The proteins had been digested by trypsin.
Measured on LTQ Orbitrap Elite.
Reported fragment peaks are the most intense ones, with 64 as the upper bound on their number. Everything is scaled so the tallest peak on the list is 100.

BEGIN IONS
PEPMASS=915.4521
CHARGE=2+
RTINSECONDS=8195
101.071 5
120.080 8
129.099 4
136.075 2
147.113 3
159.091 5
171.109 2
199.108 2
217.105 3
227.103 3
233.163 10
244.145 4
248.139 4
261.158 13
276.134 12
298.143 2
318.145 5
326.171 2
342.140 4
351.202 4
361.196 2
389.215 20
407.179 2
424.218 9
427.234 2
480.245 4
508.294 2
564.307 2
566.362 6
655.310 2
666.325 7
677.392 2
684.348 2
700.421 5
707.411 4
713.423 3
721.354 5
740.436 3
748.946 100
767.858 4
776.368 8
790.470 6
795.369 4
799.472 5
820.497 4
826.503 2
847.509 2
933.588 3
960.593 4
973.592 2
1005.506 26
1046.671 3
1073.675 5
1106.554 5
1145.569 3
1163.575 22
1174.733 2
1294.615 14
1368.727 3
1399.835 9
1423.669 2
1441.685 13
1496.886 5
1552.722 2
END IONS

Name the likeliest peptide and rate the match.
IFQFMGTPLEWEGFK
Match probability: 99%
Other contenders: n/a

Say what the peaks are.
  1005.506 y8
  1163.575 y10
  389.215 b3
  1294.615 y11
  1441.685 y12
  261.158 b2
  276.134 internal-FQ
  233.163 a2
  120.080 Imm-F
  776.368 y13-H2O(2+)
  666.325 y5
  101.071 Imm-Q
  159.091 Imm-W
  1106.554 y9
  248.139 internal-FQ-CO
  795.369 y6
  351.202 y3
  480.245 y4
  147.113 y1
  1145.569 y10-H2O
  1552.722 y13-NH3
  199.108 internal-TP
  1423.669 y12-H2O
  655.310 internal-PLEWE

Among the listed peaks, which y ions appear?
y1, y3, y4, y5, y6, y8, y9, y10, y11 and y12.